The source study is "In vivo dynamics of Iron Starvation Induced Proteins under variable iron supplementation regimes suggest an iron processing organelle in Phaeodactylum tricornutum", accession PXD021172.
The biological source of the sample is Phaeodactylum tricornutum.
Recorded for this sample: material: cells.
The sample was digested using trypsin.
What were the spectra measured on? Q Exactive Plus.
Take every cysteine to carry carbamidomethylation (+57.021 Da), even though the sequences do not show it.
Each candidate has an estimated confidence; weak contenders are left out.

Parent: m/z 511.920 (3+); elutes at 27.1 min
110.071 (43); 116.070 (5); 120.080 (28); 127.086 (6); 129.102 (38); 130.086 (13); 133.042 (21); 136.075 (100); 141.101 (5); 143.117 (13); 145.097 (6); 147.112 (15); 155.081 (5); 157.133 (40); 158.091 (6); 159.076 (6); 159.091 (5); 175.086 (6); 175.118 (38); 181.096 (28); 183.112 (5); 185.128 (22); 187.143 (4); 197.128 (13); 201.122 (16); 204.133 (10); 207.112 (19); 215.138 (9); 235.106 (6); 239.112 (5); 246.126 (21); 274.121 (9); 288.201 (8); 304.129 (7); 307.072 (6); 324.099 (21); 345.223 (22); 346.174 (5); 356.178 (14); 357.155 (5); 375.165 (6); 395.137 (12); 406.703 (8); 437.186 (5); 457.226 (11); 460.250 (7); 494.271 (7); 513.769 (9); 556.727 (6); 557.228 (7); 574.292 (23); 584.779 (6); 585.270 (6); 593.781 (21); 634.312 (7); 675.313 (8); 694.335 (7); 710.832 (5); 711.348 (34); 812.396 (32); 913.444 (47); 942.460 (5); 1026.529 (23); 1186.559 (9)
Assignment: IAYCLTTHNDAVR [0.99]
Modified residues: only the fixed ones
Molecular formula: C65H104N20O21S
Calculated monoisotopic mass: 1532.7406 Da
Share of listed intensity explained: 72%
Bond coverage: 11 of 12
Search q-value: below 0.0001
From protein: Regulatory proteasome non-atpase subunit 3 (RPN3, B7FPP8)
Protein's organism: Phaeodactylum tricornutum
Residues the ladder does not order: A11-V12
Explained peaks:
110.07: immonium H
133.04: immonium C(cam)
136.08: immonium Y
157.13: a2
158.09: y1-NH3
175.12: y1
185.13: b2
187.14: int(LT-CO)
197.13: int(LT-H2O)
207.11: int(AY-CO)
215.14: int(LT)
235.11: int(AY)
239.11: int(TH)
246.13: int(CL-CO)
274.12: int(CL)
324.10: int(YC)
345.22: y3
356.18: y6²⁺
357.16: int(CLT-H2O)
375.17: int(CLT)
395.14: int(AYC)
406.70: y7²⁺
437.19: int(YCL)
457.23: y8²⁺
460.25: y4
513.77: y9²⁺
574.29: y5
584.78: y10-H2O²⁺
585.27: y10-NH3²⁺
593.78: y10²⁺
675.31: y11²⁺
710.83: y12²⁺
711.35: y6
812.40: y7
913.44: y8
1026.53: y9
1186.56: y10